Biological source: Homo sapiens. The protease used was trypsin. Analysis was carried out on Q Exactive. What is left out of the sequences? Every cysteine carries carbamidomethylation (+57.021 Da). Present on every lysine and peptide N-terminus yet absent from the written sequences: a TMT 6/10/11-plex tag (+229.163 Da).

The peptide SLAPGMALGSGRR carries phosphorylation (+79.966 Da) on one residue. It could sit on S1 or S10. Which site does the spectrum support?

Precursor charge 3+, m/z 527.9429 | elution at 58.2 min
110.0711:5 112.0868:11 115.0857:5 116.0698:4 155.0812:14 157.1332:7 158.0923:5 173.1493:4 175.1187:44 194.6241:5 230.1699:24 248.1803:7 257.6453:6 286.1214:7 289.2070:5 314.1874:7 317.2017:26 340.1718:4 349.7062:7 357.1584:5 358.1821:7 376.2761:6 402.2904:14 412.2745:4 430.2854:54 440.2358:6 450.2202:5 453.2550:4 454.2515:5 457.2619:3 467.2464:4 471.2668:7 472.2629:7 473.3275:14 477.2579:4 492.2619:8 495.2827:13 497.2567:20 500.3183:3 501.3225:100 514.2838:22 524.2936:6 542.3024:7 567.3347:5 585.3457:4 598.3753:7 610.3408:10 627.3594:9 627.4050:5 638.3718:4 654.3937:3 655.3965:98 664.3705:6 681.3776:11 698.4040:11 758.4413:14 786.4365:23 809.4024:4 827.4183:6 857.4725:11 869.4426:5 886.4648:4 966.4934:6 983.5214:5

The site turns out to be S10: SLAPGMALGS[Phospho]GRR. The signal assigned to b2 at 430.2854, b3 at 501.3225 and b5 at 655.3965 is compatible with S10 and not with S1.

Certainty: 99%
Matched peaks: 175.12 y1 +R; 194.62 y3++ +GR; 317.20 b1 +S; 430.29 b2 +L; 501.32 b3 +A; 598.38 b4 +P; 655.40 b5 +G; 786.44 b6 +M; 857.47 b7 +A; 158.09 y1-NH3; 457.26 y4-H3PO4; 514.28 y5-H3PO4; 257.65 y5-H3PO4++; 698.40 y7-H3PO4; 349.71 y7-H3PO4++; 886.46 y9-H3PO4; 983.52 y10-H3PO4; 492.26 y10-H3PO4++; 412.27 b2-H2O; 289.21 a1; 402.29 a2; 473.33 a3; 627.41 a5; 758.44 a6; 495.28 parent-H3PO4+++; 155.08 internal-PG; 286.12 internal-PGM; 357.16 internal-APGM; 112.09 imm. R-NH3; 230.17 intact tag